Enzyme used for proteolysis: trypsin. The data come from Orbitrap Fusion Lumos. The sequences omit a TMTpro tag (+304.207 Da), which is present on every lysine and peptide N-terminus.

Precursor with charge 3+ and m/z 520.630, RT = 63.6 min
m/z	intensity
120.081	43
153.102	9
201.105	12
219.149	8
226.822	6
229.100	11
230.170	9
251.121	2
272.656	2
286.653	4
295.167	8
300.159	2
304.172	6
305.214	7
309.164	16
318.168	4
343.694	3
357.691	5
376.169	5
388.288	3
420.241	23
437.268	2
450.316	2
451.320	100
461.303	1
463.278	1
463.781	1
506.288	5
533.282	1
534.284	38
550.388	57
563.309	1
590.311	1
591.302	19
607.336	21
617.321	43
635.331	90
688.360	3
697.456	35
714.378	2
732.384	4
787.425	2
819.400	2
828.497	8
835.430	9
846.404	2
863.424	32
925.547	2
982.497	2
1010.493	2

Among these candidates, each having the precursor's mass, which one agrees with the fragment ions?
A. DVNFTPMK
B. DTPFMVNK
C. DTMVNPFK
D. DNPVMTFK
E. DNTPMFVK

E, that is, DNTPMFVK. Totals of matched b and y ions: 2 for A, 2 for B, 2 for C, 3 for D and 12 for E.

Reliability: 99%
Identified fragments:
imm. F: 120.081
internal PM-CO: 201.105
internal PM: 229.100
cleaved tag: 305.214
internal PMF: 376.169
b1: 420.241
y1: 451.320
y5^2: 463.278
y5^2 isotope: 463.781
a2: 506.288
b2: 534.284
y2: 550.388
a3: 607.336
b3-H2O: 617.321
b3: 635.331
y3: 697.456
b4-H2O: 714.378
b4: 732.384
y4: 828.497
a5: 835.430
b5-NH3: 846.404
b5: 863.424
y5: 925.547
a6: 982.497
b6: 1010.493